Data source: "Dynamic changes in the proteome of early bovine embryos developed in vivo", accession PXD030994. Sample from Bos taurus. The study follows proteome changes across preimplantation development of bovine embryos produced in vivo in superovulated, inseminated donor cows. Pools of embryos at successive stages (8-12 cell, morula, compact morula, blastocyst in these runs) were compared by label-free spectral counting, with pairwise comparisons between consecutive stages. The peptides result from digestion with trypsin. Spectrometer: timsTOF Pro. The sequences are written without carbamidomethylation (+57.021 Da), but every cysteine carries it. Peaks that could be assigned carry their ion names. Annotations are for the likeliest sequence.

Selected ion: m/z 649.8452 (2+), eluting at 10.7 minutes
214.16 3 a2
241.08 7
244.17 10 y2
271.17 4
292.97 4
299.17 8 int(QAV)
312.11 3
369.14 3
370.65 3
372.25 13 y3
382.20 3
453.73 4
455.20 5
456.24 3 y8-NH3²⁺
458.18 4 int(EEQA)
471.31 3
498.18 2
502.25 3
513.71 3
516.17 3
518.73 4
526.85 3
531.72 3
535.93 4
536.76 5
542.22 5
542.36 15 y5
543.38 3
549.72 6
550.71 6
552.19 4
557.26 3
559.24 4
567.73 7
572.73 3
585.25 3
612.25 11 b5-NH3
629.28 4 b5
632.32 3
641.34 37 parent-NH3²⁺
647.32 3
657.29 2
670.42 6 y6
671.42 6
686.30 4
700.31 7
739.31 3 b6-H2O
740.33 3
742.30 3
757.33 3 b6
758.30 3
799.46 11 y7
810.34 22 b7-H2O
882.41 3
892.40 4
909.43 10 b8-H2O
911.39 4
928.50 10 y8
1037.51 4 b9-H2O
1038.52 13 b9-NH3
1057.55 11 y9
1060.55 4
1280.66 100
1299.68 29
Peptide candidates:
1. QLEEEQAVKPK (0.99)
Elemental formula: C56H95N15O20 | Precursor mass error: -9.2 ppm | Backbone bonds with an ion: 7 of 10 | Protein's organism: Bos taurus | Neutral mass: 1297.676 Da | Stretches of unproven order: Q1-L2, A7-V8, P10-K11